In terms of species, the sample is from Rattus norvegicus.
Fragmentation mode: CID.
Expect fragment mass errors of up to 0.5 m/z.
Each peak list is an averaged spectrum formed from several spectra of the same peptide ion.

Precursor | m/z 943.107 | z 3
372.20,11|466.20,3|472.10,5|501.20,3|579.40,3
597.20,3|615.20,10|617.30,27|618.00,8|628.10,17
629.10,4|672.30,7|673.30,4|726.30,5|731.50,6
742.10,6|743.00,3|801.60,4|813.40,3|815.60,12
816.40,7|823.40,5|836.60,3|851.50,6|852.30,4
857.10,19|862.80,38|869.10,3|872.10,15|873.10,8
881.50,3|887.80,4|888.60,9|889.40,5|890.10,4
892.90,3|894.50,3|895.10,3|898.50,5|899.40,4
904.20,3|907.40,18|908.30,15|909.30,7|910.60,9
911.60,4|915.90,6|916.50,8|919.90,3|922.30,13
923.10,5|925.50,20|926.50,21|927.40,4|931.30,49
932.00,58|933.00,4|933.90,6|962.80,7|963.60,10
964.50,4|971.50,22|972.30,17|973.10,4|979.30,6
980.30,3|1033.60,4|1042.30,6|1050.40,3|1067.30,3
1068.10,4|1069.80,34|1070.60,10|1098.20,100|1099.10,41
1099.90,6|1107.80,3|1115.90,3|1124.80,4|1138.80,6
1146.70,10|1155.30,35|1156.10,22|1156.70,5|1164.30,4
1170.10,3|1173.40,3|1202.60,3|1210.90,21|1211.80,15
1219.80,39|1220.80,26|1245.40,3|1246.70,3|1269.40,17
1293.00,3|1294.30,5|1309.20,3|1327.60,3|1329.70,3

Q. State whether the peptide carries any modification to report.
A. Affirmative: oxidation on M3 and oxidation on M12.

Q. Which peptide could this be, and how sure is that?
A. ELM(ox)ENGPVQALM(ox)EVHEDFFLYQR (confidence 0.99)

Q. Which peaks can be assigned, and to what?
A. {"372.20": "b3-18", "466.20": "y3", "501.20": "b4-18", "579.40": "y4", "615.20": "b5-18", "628.10": "y9^2", "672.30": "b6-18", "726.30": "y5", "815.60": "y12^2", "872.10": "y13^2", "907.40": "y14^2", "971.50": "y15^2 or y7-17", "1069.80": "y17^2", "1098.20": "y18^2", "1155.30": "y19^2", "1219.80": "y20^2"}

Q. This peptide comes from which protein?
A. Tubulointerstitial nephritis antigen-like (Tinagl1, Q9EQT5), residues 356 to 378.

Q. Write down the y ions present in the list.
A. y3, y4, y5, y9, y12, y13, y14, y17, y18, y19 and y20.

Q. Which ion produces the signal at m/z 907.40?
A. For m/z 907.40, the assignment is y14^2: the last 14 residues (ALMEVHEDFFLYQR), charge 2+.